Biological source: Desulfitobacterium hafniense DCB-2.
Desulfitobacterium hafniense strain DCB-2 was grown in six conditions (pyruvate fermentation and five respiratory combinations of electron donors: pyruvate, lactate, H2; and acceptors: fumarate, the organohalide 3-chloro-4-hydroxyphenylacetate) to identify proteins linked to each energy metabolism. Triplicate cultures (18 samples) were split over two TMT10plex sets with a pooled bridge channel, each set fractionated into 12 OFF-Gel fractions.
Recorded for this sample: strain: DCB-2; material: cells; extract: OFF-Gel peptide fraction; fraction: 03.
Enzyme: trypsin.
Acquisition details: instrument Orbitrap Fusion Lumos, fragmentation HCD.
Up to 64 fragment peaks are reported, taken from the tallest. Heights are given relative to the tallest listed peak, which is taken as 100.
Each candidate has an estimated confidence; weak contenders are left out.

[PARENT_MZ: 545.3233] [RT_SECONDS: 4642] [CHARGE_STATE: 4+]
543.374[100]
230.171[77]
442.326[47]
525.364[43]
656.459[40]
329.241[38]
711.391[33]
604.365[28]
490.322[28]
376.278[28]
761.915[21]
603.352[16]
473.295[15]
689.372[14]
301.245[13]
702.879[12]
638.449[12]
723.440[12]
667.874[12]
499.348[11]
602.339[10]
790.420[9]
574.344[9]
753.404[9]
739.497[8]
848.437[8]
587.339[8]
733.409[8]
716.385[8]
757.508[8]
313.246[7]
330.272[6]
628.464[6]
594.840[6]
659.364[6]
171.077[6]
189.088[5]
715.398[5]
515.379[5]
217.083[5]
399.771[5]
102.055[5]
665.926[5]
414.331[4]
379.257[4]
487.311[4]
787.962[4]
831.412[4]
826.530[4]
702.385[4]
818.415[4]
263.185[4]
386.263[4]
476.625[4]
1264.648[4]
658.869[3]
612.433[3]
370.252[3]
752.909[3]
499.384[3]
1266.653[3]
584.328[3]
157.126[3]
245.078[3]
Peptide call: [+229.1629]-VITLTSEK[+229.1629]DENNK[+229.1629]
Match probability: 99%
PTMs: a TMT 6/10/11-plex tag on the N-terminus, a TMT 6/10/11-plex tag on K8 and a TMT 6/10/11-plex tag on K13
Formula: C86[13C]12H167N20[15N]3O31
Precursor mass error: +5.9 ppm
Bonds covered: 12 of 12
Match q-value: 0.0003
From protein: 4Fe-4S ferredoxin iron-sulfur binding domain protein (Dhaf_3746, B8FRK2)
Taxon: Desulfitobacterium hafniense
Residues the ladder does not order: none
Fragment assignments:
102.06  E immonium
171.08  TS-H2O internal
189.09  TS internal
217.08  SE internal
230.17  whole tag
245.08  DE internal
301.25  a1
329.24  b1
376.28  y1
414.33  a2
442.33  b2
473.30  y2-NH3
487.31  EK[+229.1629] internal
490.32  y2
515.38  a3
525.36  b3-H2O
543.37  b3
574.34  SEK[+229.1629] internal
584.33  EK[+229.1629]D-H2O internal
587.34  y3-NH3
594.84  y6-NH3^2
602.34  EK[+229.1629]D internal
603.35  y6^2
604.37  y3
628.46  a4
638.45  b4-H2O
656.46  b4
658.87  y7-H2O^2
659.36  y7-NH3^2
665.93  b8^2
667.87  y7^2
689.37  SEK[+229.1629]D internal
702.39  y8-H2O^2
702.88  y8-NH3^2
711.39  y8^2
715.40  y4-H2O
716.39  y4-NH3
723.44  b9^2
733.41  y4
739.50  b5-H2O
752.91  y9-H2O^2
753.40  y9-NH3^2
757.51  b5
761.92  y9^2
787.96  b10^2
826.53  b6-H2O
831.41  y5-NH3
848.44  y5